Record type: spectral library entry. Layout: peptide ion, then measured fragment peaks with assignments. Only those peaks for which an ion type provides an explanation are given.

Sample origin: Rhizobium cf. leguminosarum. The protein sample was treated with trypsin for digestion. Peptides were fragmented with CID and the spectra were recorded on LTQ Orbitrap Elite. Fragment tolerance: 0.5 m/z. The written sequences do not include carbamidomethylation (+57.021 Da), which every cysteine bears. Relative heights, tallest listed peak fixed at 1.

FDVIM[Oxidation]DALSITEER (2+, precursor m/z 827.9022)
'304.0' '0.073' y2
'433.0' '0.131' y3
'447.2' '0.073' a4
'475.2' '0.072' b4
'534.2' '0.543' y4
'535.2' '0.111' y4+i
'622.2' '0.118' b5
'647.3' '0.363' y5
'648.3' '0.091' y5+i
'697.3' '0.092' y12^2
'734.3' '1.000' y6
'735.2' '0.254' y6+i
'737.3' '0.079' b6
'790.4' '0.086' b7-H2O
'808.3' '0.150' b7
'847.4' '0.381' y7
'848.4' '0.130' y7+i
'903.3' '0.092' b8-H2O
'918.4' '0.199' y8
'919.4' '0.098' y8+i
'921.4' '0.435' b8
'922.3' '0.090' b8+i
'990.4' '0.262' b9-H2O
'1008.4' '0.107' b9
'1033.5' '0.419' y9
'1034.5' '0.139' y9+i
'1103.5' '0.130' b10-H2O
'1121.6' '0.104' b10
'1180.5' '0.659' y10
'1181.5' '0.231' y10+i
'1293.6' '0.144' y11
'1294.6' '0.095' y11+i
ID confidence: confident